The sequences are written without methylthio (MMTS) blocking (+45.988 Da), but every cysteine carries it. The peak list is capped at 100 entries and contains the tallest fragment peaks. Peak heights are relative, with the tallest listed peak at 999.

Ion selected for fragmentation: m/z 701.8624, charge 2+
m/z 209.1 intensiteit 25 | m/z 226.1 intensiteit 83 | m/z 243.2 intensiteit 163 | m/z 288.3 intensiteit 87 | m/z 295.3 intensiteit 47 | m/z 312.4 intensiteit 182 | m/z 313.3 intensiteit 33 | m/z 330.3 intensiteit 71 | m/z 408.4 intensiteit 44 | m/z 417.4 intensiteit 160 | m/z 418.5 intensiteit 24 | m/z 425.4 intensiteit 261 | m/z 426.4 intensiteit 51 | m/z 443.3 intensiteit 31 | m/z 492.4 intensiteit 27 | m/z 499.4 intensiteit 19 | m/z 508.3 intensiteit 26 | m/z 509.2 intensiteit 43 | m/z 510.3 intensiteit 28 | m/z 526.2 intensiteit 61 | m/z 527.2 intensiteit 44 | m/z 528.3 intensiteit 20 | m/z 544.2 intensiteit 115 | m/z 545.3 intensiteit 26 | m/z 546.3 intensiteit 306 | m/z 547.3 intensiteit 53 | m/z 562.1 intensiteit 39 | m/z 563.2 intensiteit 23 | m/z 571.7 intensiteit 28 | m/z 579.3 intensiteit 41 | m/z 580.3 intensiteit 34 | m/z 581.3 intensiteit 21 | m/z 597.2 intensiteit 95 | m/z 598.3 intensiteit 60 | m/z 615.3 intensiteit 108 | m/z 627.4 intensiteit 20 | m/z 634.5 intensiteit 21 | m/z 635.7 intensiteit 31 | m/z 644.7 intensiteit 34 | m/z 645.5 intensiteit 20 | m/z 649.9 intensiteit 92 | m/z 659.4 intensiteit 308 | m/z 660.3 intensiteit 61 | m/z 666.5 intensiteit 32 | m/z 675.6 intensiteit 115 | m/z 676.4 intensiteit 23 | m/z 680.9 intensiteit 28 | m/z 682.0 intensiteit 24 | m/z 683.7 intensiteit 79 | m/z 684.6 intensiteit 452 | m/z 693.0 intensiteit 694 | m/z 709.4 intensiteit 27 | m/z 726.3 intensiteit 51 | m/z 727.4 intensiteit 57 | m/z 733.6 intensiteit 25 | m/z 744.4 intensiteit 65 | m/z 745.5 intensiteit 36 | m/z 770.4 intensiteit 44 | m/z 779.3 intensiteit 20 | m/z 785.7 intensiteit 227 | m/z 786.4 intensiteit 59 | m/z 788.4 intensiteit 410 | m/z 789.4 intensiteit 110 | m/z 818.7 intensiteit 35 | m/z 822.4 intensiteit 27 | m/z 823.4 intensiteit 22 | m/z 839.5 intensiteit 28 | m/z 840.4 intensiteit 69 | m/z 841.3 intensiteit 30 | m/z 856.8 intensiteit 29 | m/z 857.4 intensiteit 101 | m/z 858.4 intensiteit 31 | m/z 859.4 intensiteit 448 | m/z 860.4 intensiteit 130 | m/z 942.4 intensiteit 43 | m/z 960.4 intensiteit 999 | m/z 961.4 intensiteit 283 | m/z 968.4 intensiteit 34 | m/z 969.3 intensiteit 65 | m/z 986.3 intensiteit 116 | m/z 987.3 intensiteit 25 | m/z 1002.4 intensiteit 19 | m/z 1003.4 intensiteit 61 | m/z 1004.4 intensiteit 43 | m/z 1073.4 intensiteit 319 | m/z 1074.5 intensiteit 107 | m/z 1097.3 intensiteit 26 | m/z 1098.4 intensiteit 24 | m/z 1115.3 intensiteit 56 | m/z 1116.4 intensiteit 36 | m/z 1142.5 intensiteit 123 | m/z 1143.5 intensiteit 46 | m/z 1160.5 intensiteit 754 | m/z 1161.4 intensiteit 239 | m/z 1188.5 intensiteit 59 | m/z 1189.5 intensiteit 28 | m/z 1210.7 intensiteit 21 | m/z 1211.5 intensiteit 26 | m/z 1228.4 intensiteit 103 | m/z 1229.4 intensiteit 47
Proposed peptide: NQSLTAELEEIR (99%)
Mods: none
Calculated monoisotopic mass: 1401.7100 Da
Precursor mass error: +0.2 ppm
Cleavages seen: 10 of 11
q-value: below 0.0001
From protein: Myosin tail domain-containing protein (BEMITA_LOCUS10627, A0A9P0ADE7)
Species: Bemisia tabaci
Observed mass: 1401.710 Da
Residues the ladder does not order: N1-Q2
Annotation: 960.4 [y8] | 1160.5 [y10] | 693.0 [p-H2O++] | 859.4 [y7] | 788.4 [y6] | 1073.4 [y9] | 659.4 [y5] | 546.3 [y4] | 961.4 [y8 iso1] | 1161.4 [y10 iso1] | 243.2 [b2] | 417.4 [y3] | 860.4 [y7 iso1] | 1142.5 [y10-H2O] | 986.3 [b9] | 544.2 [b5] | 789.4 [y6 iso1] | 615.3 [b6] | 1074.5 [y9 iso1] | 1228.4 [b11] | 857.4 [b8] | 597.2 [b6-H2O] | 288.3 [y2] | 226.1 [b2-NH3] | 840.4 [b8-NH3] | 744.4 [b7] | 969.3 [b9-NH3] | 660.3 [y5 iso1] | 526.2 [b5-H2O] | 727.4 [b7-NH3] | 547.3 [y4 iso1] | 726.3 [b7-H2O] | 1229.4 [b11 iso1] | 770.4 [y6-H2O] | 942.4 [y8-H2O] | 745.5 [b7 iso1] | 968.4 [b9-H2O] | 858.4 [b8 iso1] | 443.3 [b4] | 839.5 [b8-H2O] | 545.3 [b5 iso1] | 1211.5 [b11-NH3] | 987.3 [b9 iso1] | 418.5 [y3 iso1]

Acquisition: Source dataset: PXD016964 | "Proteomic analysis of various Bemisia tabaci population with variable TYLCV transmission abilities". organism=Bemisia tabaci. Recorded for this sample: material: whole adult insects; medium: cotton seedlings. Proteins were cut into peptides with trypsin. Instrument | LTQ Orbitrap Velos. Fragment masses are of low resolution, good to about 0.5 m/z.